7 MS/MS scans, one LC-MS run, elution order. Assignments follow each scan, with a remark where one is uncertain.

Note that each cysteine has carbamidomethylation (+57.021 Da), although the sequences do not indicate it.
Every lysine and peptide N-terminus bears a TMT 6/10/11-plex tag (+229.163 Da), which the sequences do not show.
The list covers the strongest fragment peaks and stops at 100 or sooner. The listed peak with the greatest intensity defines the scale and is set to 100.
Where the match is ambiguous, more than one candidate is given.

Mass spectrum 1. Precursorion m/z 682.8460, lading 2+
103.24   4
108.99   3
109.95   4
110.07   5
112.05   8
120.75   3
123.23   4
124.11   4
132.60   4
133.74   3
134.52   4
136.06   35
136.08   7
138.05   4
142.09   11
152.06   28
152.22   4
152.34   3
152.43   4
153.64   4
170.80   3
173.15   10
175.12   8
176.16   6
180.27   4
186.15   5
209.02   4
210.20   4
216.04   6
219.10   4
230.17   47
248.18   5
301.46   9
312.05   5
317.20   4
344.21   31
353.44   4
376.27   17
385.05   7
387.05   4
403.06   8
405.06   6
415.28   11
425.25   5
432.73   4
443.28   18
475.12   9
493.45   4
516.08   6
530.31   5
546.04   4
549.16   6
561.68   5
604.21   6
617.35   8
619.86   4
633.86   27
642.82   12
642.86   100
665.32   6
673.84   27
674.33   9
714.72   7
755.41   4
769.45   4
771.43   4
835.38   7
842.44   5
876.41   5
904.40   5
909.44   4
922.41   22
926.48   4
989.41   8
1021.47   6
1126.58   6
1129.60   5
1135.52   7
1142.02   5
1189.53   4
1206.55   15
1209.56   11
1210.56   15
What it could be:
1. NVSSY(+79.97)EK (confidence 0.99)
Fragment ions:
m/z 376.27: y1
m/z 835.38: y4
m/z 922.41: y5
m/z 1021.47: y6
m/z 344.21: b1
m/z 443.28: b2
m/z 530.31: b3
m/z 617.35: b4
m/z 989.41: b6
m/z 904.40: y5-H2O
m/z 415.28: a2
m/z 633.86: prec-H3PO4²⁺
m/z 673.84: prec-H2O²⁺
m/z 674.33: prec-NH3²⁺
m/z 136.08: immonium Y
m/z 216.04: immonium Y(ph)
m/z 230.17: tag ion

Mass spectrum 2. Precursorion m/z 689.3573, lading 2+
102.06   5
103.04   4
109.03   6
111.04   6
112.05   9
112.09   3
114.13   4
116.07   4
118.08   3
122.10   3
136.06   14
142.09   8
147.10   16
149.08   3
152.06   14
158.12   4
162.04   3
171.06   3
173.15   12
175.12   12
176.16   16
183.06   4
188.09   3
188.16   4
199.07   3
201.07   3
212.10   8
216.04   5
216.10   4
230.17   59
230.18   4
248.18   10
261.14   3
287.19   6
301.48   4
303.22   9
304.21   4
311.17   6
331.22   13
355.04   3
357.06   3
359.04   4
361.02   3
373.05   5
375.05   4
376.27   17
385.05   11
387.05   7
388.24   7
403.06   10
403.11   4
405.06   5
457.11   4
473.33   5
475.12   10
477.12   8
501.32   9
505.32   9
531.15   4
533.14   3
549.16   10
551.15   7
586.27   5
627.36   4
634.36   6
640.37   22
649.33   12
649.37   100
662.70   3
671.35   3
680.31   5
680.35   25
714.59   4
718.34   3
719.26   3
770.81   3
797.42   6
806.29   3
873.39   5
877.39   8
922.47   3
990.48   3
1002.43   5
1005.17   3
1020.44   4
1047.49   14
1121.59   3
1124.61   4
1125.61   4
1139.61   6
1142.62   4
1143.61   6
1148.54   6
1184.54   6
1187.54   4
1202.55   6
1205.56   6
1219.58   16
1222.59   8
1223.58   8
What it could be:
1. TGIY(+79.97)EEK (confidence 0.99)
Fragment ions:
m/z 376.27: y1
m/z 505.32: y2
m/z 634.36: y3
m/z 877.39: y4
m/z 990.48: y5
m/z 1047.49: y6
m/z 331.22: b1
m/z 388.24: b2
m/z 501.32: b3
m/z 873.39: b5
m/z 1002.43: b6
m/z 303.22: a1
m/z 473.33: a3
m/z 640.37: prec-H3PO4²⁺
m/z 680.35: prec-H2O²⁺
m/z 102.06: immonium E
m/z 216.04: immonium Y(ph)
m/z 230.17: tag ion

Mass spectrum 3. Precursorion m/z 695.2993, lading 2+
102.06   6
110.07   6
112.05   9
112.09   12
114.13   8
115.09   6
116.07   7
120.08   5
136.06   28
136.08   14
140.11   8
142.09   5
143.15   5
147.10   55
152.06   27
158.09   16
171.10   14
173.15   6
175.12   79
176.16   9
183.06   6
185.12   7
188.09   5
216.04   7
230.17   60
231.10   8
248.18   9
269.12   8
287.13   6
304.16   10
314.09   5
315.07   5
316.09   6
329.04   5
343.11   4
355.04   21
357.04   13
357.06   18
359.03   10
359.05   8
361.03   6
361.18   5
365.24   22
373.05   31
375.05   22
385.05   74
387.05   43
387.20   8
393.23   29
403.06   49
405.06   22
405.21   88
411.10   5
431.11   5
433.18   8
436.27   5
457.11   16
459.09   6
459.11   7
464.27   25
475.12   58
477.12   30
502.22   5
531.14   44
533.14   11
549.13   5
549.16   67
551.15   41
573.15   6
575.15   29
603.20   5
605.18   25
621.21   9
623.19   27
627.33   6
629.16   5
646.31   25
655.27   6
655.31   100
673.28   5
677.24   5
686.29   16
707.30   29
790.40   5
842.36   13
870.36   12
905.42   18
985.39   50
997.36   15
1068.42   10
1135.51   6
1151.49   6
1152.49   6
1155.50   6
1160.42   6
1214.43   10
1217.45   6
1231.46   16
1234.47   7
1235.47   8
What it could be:
1. YAY(+79.97)YDTER (confidence 0.55)
2. YAYY(+79.97)DTER (confidence 0.40)
The fragments leave the site open.
Fragment ions (top candidate):
m/z 175.12: y1
m/z 304.16: y2
m/z 405.21: y3
m/z 997.36: y7
m/z 393.23: b1
m/z 464.27: b2
m/z 707.30: b3
m/z 870.36: b4
m/z 985.39: b5
m/z 158.09: y1-NH3
m/z 287.13: y2-NH3
m/z 387.20: y3-H2O
m/z 502.22: y4-H2O
m/z 1068.42: b6-H2O
m/z 365.24: a1
m/z 436.27: a2
m/z 842.36: a4
m/z 646.31: prec-H3PO4²⁺
m/z 686.29: prec-H2O²⁺
m/z 102.06: immonium E
m/z 112.09: immonium R-NH3
m/z 136.08: immonium Y
m/z 216.04: immonium Y(ph)
m/z 230.17: tag ion

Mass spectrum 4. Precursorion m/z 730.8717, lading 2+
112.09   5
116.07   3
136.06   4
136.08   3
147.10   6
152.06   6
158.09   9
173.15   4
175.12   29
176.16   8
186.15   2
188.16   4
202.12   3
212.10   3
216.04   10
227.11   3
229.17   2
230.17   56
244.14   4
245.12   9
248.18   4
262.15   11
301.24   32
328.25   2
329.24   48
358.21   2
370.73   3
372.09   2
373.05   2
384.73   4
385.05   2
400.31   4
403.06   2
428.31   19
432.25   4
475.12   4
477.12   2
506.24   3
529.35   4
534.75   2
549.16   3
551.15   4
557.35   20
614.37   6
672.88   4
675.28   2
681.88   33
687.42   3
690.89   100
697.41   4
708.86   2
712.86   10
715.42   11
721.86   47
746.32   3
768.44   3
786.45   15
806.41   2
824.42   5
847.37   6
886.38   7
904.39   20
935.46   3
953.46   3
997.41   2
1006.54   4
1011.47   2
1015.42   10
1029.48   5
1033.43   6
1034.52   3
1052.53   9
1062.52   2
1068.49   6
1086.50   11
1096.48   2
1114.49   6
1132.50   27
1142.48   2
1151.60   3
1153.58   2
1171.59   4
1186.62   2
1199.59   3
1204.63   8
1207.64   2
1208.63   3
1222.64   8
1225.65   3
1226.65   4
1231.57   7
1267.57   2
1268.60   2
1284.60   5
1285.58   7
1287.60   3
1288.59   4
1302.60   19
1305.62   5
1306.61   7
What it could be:
1. VVEGTAY(+79.97)GLSR (confidence 0.99)
Fragment ions:
m/z 175.12: y1
m/z 262.15: y2
m/z 432.25: y4
m/z 675.28: y5
m/z 746.32: y6
m/z 847.37: y7
m/z 904.39: y8
m/z 1033.43: y9
m/z 1132.50: y10
m/z 329.24: b1
m/z 428.31: b2
m/z 557.35: b3
m/z 614.37: b4
m/z 715.42: b5
m/z 786.45: b6
m/z 1029.48: b7
m/z 1086.50: b8
m/z 1199.59: b9
m/z 158.09: y1-NH3
m/z 244.14: y2-H2O
m/z 245.12: y2-NH3
m/z 358.21: y3-NH3
m/z 886.38: y8-H2O
m/z 1015.42: y9-H2O
m/z 1114.49: y10-H2O
m/z 697.41: b5-H2O
m/z 768.44: b6-H2O
m/z 1011.47: b7-H2O
m/z 1068.49: b8-H2O
m/z 1268.60: b10-H2O
m/z 301.24: a1
m/z 400.31: a2
m/z 529.35: a3
m/z 687.42: a5
m/z 1171.59: a9
m/z 681.88: prec-H3PO4²⁺
m/z 721.86: prec-H2O²⁺
m/z 372.09: internal AY(+79.97)G
m/z 112.09: immonium R-NH3
m/z 136.08: immonium Y
m/z 216.04: immonium Y(ph)
m/z 230.17: tag ion

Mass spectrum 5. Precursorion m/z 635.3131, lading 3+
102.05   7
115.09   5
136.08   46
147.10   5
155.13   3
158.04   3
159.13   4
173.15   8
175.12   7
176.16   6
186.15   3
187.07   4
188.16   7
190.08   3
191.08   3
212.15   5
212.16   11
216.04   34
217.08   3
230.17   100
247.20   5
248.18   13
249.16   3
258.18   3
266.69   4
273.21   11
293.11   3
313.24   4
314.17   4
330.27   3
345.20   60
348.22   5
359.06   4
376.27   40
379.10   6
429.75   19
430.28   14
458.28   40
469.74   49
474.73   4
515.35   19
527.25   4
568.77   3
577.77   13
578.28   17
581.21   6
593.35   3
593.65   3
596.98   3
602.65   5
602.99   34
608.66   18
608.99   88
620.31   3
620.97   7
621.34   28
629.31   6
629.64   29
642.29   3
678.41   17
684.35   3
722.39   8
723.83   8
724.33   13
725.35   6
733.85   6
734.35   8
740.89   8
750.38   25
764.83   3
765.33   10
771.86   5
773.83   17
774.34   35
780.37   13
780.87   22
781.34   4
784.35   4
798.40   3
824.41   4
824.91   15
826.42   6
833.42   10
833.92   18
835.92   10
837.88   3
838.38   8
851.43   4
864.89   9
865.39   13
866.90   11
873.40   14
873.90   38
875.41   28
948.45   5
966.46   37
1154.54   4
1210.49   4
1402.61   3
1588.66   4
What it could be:
1. DIYETDY(+79.97)YRK (confidence 0.95)
Fragment ions:
m/z 376.27: y1
m/z 266.69: y2²⁺
m/z 348.22: y3²⁺
m/z 469.74: y4²⁺
m/z 527.25: y5²⁺
m/z 1154.54: y6
m/z 577.77: y6²⁺
m/z 642.29: y7²⁺
m/z 723.83: y8²⁺
m/z 780.37: y9²⁺
m/z 345.20: b1
m/z 458.28: b2
m/z 621.34: b3
m/z 750.38: b4
m/z 851.43: b5
m/z 966.46: b6
m/z 764.83: b9²⁺
m/z 515.35: y2-NH3
m/z 258.18: y2-NH3²⁺
m/z 678.41: y3-NH3
m/z 568.77: y6-H2O²⁺
m/z 833.42: b5-H2O
m/z 948.45: b6-H2O
m/z 430.28: a2
m/z 593.35: a3
m/z 722.39: a4
m/z 602.65: prec-H3PO4³⁺
m/z 629.31: prec-H2O³⁺
m/z 629.64: prec-NH3³⁺
m/z 102.05: immonium E
m/z 136.08: immonium Y
m/z 216.04: immonium Y(ph)
m/z 230.17: tag ion
m/z 578.28: y6²⁺ M+1
m/z 724.33: y8²⁺ M+1
m/z 780.87: y9²⁺ M+1

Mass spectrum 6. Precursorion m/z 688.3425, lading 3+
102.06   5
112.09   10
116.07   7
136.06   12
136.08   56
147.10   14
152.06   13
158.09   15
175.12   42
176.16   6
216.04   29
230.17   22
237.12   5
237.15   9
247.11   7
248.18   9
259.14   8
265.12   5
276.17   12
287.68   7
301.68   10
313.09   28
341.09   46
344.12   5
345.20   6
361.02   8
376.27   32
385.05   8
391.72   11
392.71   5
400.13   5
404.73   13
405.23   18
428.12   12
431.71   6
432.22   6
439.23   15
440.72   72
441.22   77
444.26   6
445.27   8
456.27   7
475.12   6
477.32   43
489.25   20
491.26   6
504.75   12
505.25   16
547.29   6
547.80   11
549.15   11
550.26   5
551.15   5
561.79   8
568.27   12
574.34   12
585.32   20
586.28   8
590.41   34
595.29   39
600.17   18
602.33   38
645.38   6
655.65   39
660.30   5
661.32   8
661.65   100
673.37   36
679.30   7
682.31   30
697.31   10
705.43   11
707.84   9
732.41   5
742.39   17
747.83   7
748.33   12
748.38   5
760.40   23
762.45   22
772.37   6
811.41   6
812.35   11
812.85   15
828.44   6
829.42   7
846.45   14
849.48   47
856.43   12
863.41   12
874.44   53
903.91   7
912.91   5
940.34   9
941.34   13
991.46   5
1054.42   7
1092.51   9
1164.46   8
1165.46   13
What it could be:
1. DGSLASNPY(+79.97)SGDLTK (confidence 0.99)
Fragment ions:
m/z 376.27: y1
m/z 477.32: y2
m/z 590.41: y3
m/z 705.43: y4
m/z 762.45: y5
m/z 849.48: y6
m/z 1092.51: y7
m/z 595.29: y8²⁺
m/z 345.20: b1
m/z 489.25: b3
m/z 602.33: b4
m/z 673.37: b5
m/z 760.40: b6
m/z 874.44: b7
m/z 586.28: y8-H2O²⁺
m/z 742.39: b6-H2O
m/z 856.43: b7-H2O
m/z 574.34: a4
m/z 645.38: a5
m/z 732.41: a6
m/z 846.45: a7
m/z 428.12: internal PY(+79.97)S
m/z 600.17: internal PY(+79.97)SGD
m/z 136.08: immonium Y
m/z 216.04: immonium Y(ph)
m/z 230.17: tag ion

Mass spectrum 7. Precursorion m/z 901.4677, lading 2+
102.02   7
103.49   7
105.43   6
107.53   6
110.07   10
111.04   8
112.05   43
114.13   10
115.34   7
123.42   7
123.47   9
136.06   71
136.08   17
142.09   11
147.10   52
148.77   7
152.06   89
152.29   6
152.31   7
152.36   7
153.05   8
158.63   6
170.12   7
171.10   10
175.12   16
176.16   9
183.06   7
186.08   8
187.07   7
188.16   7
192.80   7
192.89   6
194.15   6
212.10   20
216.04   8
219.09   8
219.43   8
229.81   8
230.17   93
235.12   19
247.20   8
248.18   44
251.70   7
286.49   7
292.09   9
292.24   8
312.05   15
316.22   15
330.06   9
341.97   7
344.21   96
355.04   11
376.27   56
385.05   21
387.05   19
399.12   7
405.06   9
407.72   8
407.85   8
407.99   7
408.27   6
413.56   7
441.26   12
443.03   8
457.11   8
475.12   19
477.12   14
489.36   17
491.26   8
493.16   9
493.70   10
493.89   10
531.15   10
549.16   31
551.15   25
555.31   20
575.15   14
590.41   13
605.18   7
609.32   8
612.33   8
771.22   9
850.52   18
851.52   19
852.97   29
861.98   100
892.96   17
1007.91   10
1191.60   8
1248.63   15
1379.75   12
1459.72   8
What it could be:
1. NPNGPY(+79.97)PYTLK (confidence 0.99)
Fragment ions:
m/z 376.27: y1
m/z 489.36: y2
m/z 590.41: y3
m/z 850.52: y5
m/z 344.21: b1
m/z 441.26: b2
m/z 555.31: b3
m/z 612.33: b4
m/z 316.22: a1
m/z 892.96: prec-NH3²⁺
m/z 136.08: immonium Y
m/z 216.04: immonium Y(ph)
m/z 230.17: tag ion
m/z 851.52: y5 M+1

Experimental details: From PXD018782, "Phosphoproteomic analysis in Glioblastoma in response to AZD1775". Sample origin: Homo sapiens. The sample: strain: patient-derived xenograft line GBM12; material: glioblastoma xenograft tumour tissue; health: glioblastoma; method: TMT5plex labelling. Digest: trypsin. Spectra were acquired by HCD fragmentation.